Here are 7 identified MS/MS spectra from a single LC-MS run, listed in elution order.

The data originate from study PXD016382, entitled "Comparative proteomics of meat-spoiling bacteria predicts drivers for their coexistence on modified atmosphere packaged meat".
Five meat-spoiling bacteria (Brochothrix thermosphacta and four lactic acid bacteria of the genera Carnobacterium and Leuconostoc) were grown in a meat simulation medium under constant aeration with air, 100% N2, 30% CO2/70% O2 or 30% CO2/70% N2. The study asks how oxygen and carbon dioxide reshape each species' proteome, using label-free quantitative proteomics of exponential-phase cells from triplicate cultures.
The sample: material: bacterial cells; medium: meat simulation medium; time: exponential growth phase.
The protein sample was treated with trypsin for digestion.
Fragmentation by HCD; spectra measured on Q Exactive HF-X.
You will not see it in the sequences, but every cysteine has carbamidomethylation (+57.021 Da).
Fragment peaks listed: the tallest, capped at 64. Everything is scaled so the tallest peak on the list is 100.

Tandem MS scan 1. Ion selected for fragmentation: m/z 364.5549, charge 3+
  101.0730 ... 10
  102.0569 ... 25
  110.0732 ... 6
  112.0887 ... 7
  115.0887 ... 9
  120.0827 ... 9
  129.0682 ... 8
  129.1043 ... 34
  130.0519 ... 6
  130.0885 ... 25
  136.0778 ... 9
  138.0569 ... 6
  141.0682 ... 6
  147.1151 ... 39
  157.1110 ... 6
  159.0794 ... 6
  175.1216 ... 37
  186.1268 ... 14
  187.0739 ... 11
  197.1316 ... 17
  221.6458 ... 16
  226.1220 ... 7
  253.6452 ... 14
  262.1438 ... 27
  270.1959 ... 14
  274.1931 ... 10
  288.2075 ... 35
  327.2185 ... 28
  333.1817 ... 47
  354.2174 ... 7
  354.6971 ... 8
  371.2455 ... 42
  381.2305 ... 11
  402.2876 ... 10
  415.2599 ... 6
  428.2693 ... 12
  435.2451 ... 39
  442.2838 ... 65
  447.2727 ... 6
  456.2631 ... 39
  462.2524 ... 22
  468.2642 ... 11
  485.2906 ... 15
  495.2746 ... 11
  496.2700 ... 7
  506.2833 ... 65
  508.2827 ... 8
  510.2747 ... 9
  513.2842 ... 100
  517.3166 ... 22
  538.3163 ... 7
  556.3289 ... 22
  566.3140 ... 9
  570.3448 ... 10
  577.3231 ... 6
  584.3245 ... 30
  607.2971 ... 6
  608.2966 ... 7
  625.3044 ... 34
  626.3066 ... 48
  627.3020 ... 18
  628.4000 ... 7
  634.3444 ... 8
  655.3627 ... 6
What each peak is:
y1+: 175.1216
y4+: 517.3166
b4+: 462.2524
y2+: 274.1931
y3+: 402.2876
imm(F): 120.0827
imm(R-NH3): 112.0887
y1-H2O+: 157.1110
Proposed peptides: {"RFGTIDKVR": "good"}
Measured neutral mass: 1090.643 Da; Order not fixed by the main ion series: R1-T4
Likely co-fragmented peptide: RIGEGAAM(+15.99)LR (3+, m/z 363.87): b2+ 270.1959, y2+ 288.2075, b3+ 327.2185, y3+ 435.2451, b4+ 456.2631, y4+ 506.2833, b5+ 513.2842, y5+ 577.3231, b6+ 584.3245, y6+ 634.3444, b7+ 655.3627

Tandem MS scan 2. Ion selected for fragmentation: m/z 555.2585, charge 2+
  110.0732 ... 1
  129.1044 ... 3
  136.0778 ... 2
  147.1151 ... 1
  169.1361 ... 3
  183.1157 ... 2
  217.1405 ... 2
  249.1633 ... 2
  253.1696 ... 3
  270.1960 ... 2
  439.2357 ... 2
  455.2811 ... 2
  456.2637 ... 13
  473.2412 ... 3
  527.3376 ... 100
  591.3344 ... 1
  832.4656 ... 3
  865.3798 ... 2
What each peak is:
y4+: 473.2412
a2+: 217.1405
imm(Y): 136.0778
y7+: 865.3798
y1+: 147.1151
Proposed peptides: {"LMDNYPNDK": "good"}
Measured neutral mass: 1108.502 Da; Order not fixed by the main ion series: L1-M2, D3-Y5, P6-D8

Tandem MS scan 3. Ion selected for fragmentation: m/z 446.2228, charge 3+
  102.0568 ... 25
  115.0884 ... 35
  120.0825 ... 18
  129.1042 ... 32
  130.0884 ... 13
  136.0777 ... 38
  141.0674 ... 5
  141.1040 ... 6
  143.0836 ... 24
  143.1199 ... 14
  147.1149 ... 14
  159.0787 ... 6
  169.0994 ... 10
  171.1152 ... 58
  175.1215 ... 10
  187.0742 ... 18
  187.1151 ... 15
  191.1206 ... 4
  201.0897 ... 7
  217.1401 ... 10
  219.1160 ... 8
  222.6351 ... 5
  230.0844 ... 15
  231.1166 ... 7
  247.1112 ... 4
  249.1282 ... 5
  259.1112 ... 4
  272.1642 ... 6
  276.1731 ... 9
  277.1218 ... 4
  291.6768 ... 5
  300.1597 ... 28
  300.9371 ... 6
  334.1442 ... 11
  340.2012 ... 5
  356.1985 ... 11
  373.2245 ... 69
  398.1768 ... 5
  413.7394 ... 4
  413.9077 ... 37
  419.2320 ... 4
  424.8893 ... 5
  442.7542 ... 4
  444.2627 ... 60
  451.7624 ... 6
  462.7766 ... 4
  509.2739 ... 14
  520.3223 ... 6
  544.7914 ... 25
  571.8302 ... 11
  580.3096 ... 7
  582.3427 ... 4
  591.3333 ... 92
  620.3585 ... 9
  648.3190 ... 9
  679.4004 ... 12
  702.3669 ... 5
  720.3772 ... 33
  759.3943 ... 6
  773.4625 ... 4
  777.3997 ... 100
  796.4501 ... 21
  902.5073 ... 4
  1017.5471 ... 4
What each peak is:
imm(Y): 136.0777
y1-H2O+: 129.1042
imm(E): 102.0568
imm(F): 120.0825
y1+: 147.1149
y1-NH3+: 130.0884
y6+: 679.4004
parent-CH4SO+++: 424.8893
y6++: 340.2012
y5++: 291.6768
y7++: 413.7394
y5+: 582.3427
b2-CH4SO+: 247.1112
Proposed peptides: {"YM(+15.99)AEFPHGQLK": "good"}
Measured neutral mass: 1335.647 Da; Order not fixed by the main ion series: Y1-E4, H7-L10

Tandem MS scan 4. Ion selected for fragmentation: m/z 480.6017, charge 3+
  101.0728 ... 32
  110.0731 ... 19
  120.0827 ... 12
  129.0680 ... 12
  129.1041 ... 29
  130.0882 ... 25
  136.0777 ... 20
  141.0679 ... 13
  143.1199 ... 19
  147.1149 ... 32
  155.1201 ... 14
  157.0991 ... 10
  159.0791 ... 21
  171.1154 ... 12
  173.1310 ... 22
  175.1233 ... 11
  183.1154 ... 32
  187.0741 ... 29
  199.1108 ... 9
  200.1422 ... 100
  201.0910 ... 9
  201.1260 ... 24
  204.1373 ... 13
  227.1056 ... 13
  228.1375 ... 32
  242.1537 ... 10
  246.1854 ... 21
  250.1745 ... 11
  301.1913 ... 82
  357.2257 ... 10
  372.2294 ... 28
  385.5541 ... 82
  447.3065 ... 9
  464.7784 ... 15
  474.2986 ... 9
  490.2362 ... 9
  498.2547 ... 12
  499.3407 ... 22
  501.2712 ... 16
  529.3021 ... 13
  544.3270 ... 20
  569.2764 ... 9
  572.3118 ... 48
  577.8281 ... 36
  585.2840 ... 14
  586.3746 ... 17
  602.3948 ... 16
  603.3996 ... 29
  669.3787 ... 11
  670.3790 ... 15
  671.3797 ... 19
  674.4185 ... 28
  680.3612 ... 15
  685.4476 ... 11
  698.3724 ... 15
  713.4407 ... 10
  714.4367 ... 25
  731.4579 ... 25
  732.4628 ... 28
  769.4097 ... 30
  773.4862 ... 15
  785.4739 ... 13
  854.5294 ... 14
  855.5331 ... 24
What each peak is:
y3+: 301.1913
y6+: 572.3118
y1+: 147.1149
b8+: 769.4097
y1-H2O+: 129.1041
y4+: 372.2294
y1-NH3+: 130.0882
imm(H): 110.0731
y7+: 671.3797
y5+: 501.2712
a7+: 670.3790
b7-H2O+: 680.3612
b7+: 698.3724
b6+: 585.2840
y2+: 204.1373
imm(F): 120.0827
b5+: 498.2547
internal AVA: 242.1537
Proposed peptides: {"FAHAASLAVAEAPGK": "firm"}
Measured neutral mass: 1438.783 Da; Order not fixed by the main ion series: F1-A5

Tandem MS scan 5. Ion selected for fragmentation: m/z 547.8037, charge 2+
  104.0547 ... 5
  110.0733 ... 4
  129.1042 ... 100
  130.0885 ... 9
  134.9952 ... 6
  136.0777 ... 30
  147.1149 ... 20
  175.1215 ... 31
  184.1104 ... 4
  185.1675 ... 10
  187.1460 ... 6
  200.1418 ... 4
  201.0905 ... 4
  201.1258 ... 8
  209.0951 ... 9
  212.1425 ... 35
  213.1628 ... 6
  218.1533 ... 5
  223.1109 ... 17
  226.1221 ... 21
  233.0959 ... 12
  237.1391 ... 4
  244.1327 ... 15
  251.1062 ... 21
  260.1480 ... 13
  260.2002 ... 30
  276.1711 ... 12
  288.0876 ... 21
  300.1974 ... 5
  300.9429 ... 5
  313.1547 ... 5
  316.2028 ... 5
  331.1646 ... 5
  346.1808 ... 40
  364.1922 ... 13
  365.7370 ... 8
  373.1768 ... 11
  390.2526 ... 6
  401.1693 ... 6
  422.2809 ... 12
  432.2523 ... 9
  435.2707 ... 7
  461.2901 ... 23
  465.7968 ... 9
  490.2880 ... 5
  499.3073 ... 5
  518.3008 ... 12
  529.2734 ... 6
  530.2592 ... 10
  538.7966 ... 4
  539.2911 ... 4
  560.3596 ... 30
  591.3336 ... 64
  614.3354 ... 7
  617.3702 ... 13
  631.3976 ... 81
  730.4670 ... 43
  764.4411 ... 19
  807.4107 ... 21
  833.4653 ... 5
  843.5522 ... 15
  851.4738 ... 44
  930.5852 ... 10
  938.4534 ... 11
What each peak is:
y7+: 851.4738
y1+: 175.1215
b2-H2O+: 226.1221
y6+: 764.4411
b2+: 244.1327
y5+: 617.3702
y2+: 276.1711
y4+: 518.3008
b3-H2O+: 313.1547
b3+: 331.1646
y8++: 490.2880
y7-H2O+: 833.4653
parent-H2O++: 538.7966
parent-NH3++: 539.2911
Proposed peptides: {"DKSFVLETR": "firm"}
Measured neutral mass: 1093.593 Da; Order not fixed by the main ion series: L6-E7
Likely co-fragmented peptide: YSLVAVASKR (2+, m/z 547.33): b2+ 251.1062, b3+ 364.1922, y3+ 390.2526, y4+ 461.2901, y5+ 560.3596, y6+ 631.3976, y7+ 730.4670, y8+ 843.5522, y9+ 930.5852

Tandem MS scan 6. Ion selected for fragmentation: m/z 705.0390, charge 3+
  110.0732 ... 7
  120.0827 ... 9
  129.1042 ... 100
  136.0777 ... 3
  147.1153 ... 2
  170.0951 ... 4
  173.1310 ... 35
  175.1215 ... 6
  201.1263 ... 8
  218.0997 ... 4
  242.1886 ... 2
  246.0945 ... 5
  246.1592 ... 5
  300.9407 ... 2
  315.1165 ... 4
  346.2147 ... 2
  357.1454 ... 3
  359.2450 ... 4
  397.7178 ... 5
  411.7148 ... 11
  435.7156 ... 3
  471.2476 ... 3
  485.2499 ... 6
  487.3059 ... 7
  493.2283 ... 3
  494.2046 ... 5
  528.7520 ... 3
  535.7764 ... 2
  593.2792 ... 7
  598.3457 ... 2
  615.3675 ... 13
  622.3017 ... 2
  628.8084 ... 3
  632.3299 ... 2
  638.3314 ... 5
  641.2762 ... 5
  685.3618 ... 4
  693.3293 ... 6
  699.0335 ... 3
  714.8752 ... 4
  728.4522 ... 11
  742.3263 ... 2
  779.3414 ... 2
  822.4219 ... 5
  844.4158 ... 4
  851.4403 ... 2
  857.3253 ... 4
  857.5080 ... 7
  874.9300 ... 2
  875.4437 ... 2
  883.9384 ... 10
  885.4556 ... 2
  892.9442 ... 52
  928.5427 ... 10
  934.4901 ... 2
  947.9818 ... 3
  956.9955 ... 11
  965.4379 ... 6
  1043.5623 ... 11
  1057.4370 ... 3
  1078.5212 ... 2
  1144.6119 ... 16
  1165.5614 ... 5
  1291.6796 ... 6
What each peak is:
y16++: 892.9442
a2+: 173.1310
y10+: 1144.6119
y5+: 615.3675
b8++: 411.7148
y6+: 728.4522
y9+: 1043.5623
y17++: 956.9955
y8+: 928.5427
y16-H2O++: 883.9384
imm(F): 120.0827
b2+: 201.1263
imm(H): 110.0732
y4+: 487.3059
y1+: 175.1215
b13++: 693.3293
b9++: 485.2499
y11+: 1291.6796
y17+++: 638.3314
b8+: 822.4219
internal PSGDH: 494.2046
y2+: 246.1592
internal PSGDHF: 641.2762
y12++: 714.8752
b7+: 685.3618
y15++: 844.4158
y3+: 359.2450
parent-H2O+++: 699.0335
y17-H2O++: 947.9818
b12++: 628.8084
internal PSGD: 357.1454
b10++: 535.7764
internal IK: 242.1886
Proposed peptides: {"SIKPSGDHFTDAEIQQIAR": "firm"}
Measured neutral mass: 2112.095 Da; Order not fixed by the main ion series: S1-I2, S5-D7

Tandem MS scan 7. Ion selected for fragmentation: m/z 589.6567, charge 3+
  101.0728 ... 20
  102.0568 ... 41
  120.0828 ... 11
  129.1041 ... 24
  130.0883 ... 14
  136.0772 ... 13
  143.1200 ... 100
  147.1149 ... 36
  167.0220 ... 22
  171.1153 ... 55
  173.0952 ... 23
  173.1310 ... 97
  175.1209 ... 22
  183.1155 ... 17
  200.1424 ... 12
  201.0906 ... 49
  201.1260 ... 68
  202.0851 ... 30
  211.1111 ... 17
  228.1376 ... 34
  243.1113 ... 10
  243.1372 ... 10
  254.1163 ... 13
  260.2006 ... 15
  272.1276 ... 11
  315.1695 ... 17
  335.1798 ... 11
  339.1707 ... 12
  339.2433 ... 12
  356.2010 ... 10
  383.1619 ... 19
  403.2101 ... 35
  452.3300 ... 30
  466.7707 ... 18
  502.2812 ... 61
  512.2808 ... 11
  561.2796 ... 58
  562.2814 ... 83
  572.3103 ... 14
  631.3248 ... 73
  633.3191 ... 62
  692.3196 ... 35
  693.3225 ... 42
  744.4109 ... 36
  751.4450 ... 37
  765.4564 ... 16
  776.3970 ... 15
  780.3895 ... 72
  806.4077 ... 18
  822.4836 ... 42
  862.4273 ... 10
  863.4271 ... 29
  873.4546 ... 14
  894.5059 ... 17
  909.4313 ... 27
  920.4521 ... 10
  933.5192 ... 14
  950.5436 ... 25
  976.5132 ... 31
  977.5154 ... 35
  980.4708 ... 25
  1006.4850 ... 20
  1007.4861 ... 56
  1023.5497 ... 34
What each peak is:
y5+: 631.3248
y4+: 502.2812
imm(E): 102.0568
y6+: 744.4109
y3+: 403.2101
b9+: 1023.5497
b4+: 452.3300
y1+: 175.1209
b8+: 894.5059
b7+: 765.4564
y7+: 873.4546
b3+: 339.2433
b9++: 512.2808
Proposed peptides: {"KPILPSEEELEVNNR": "firm"}
Measured neutral mass: 1765.948 Da; Order not fixed by the main ion series: K1-I3, P5-E7
Likely co-fragmented peptide: AVSNIMPEGMK (2+, m/z 588.80): y1+ 147.1149, b2+ 171.1153, y3+ 335.1798, y5+ 561.2796, y6+ 692.3196, y9+ 1006.4850